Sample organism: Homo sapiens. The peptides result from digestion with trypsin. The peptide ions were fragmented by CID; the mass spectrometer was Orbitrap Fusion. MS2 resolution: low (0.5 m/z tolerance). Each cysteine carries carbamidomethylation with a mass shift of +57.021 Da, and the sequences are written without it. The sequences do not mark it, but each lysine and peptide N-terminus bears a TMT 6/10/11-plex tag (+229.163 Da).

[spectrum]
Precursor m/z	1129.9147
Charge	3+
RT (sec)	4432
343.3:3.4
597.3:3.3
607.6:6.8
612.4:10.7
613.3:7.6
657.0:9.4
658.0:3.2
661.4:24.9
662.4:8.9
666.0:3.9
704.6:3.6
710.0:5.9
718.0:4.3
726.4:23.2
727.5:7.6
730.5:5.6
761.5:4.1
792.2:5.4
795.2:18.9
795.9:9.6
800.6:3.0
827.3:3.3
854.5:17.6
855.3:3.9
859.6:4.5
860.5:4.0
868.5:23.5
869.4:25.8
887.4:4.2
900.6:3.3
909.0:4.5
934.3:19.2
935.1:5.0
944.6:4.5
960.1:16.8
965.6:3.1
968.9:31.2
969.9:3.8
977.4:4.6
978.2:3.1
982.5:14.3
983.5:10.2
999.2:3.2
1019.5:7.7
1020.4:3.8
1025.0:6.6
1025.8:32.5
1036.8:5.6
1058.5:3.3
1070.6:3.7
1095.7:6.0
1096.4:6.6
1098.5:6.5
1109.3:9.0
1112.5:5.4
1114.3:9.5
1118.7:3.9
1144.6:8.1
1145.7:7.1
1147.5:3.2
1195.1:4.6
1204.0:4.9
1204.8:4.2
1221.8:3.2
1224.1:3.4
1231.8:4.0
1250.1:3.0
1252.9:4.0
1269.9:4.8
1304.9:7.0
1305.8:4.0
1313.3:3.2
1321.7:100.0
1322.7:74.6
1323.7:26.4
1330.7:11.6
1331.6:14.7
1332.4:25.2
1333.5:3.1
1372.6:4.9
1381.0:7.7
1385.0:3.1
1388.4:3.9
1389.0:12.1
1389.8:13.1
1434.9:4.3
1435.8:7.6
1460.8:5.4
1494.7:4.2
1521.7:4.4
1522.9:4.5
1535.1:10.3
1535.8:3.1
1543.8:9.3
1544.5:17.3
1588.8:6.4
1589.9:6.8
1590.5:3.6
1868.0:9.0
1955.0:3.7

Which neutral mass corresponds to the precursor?
3386.722 Da, from (m/z − 1.00728) × 3.

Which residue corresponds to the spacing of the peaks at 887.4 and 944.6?
Taking the difference yields 57.2, in agreement with glycine (G), residue mass 57.0.

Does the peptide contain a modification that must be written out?
Nope.

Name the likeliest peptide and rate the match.
LDLDNSGSLSVEEFMSLPELQQNPLVQR, 99%

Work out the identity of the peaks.
b1 343.3; y5 612.4; y11 2+ 661.4; y12 2+ 718.0; y6 726.4; y6 13C 727.5; y13 2+ 761.5; y7 854.5; y7 13C 855.3; b14 2+ 868.5; b6-H2O 869.4; b6 887.4; y15 2+ 900.6; b15 2+ 934.3; b7 944.6; b16-H2O 2+ 968.9; b16 2+ 977.4; y8 982.5; y8 13C 983.5; b17-H2O 2+ 1025.0; y9 1095.7; b9 1144.6; b9 13C 1145.7; y11 1321.7; y11 13C 1322.7; b11 1330.7; b22 2+ 1331.6; b23 2+ 1389.0; y12 1434.9; y13 1521.7; y13 13C 1522.9; b13 1588.8; b13 13C 1589.9

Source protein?
Calcineurin subunit B type 1 (PPP3R1, P63098), residues 30 to 57.

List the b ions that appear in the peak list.
b1, b6, b7, b9, b11, b13, b14, b15, b16, b22 and b23.

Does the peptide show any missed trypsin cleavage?
None.

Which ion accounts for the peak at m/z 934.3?
Peak m/z 934.3 -> b15 2+: the first 15 residues (LDLDNSGSLSVEEFM), charge 2+.